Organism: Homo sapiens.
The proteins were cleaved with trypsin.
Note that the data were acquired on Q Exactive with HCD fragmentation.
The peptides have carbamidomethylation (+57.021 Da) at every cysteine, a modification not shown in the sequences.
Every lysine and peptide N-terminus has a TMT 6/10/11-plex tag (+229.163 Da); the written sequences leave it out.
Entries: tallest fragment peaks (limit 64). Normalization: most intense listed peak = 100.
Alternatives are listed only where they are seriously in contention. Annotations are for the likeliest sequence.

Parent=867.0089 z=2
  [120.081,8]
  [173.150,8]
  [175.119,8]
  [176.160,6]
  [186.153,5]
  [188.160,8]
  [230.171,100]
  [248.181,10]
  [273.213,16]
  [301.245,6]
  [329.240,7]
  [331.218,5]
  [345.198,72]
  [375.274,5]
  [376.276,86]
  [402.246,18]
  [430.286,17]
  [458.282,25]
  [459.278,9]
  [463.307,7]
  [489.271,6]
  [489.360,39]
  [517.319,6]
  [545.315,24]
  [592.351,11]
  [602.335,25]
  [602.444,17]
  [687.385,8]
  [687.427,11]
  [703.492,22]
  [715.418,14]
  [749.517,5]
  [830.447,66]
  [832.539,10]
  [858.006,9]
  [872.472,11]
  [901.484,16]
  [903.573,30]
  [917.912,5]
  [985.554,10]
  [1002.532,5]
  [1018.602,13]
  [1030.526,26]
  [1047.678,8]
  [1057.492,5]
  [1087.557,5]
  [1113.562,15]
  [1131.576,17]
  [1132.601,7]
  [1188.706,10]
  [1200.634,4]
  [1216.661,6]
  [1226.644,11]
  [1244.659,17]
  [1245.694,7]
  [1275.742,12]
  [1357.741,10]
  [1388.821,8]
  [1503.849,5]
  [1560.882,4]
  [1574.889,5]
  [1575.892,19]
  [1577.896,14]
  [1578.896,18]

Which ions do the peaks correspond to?
y1 = 376.276, y2 = 489.360, y3 = 602.444, y4 = 703.492, y5 = 832.539, y6 = 903.573, y7 = 1018.602, y9 = 1188.706, y10 = 1275.742, y11 = 1388.821, b1 = 345.198, b2 = 458.282, b3 = 545.315, b4 = 602.335, b5 = 715.418, b6 = 830.447, b7 = 901.484, b8 = 1030.526, b9 = 1131.576, b10 = 1244.659, b11 = 1357.741, b9-18 = 1113.562, b10-18 = 1226.644, a2 = 430.286, a3 = 517.319, a5 = 687.427, a8 = 1002.532, a10 = 1216.661, p-18(2+) = 858.006, cleaved tag = 230.171

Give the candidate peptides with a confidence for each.
DLSGLDAETLLK - secure
Probably co-isolated: TQIDGQLFLIK/2 at m/z 867.53, with b2 = 459.278, b4 = 687.385, y4 = 749.517, b6 = 872.472, b7 = 985.554, y7 = 1047.678